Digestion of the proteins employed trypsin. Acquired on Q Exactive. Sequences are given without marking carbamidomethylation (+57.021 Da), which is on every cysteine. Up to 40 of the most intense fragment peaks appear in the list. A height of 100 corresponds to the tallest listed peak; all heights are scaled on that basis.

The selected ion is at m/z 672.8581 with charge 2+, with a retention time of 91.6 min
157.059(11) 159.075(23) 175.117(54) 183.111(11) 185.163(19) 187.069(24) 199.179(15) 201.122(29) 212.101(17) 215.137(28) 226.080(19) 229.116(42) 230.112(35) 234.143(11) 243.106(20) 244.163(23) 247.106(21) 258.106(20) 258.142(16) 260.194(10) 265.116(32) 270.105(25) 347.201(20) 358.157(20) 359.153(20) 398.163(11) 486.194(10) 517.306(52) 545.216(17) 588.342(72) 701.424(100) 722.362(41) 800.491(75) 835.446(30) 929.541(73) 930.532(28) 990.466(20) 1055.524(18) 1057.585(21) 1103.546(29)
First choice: DATQEVLAGLTAR
Confidence in the match: 99%
Modified residues: none; Monoisotopic mass: 1343.7045 Da; Precursor mass error: -2.1 ppm; Cleavages seen: 9 of 12; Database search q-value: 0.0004; Observed mass: 1343.702 Da; Order not fixed by the main ion series: D1-A2, G9-L10, T11-A12
Peak assignments:
- y7, 701.424
- y8, 800.491
- y9, 929.541
- y6, 588.342
- y1, 175.117
- y5, 517.306
- internal-EV, 229.116
- internal-TQ, 230.112
- internal-EV-CO, 201.122
- internal-LT, 215.137
- b3-H2O, 270.105
- b2, 187.069
- a2, 159.075
- y10, 1057.585
- internal-TQE, 359.153
- internal-QE, 258.106
- y3, 347.201
- internal-TQ-H2O, 212.101
- b5, 545.216
- b4-H2O, 398.163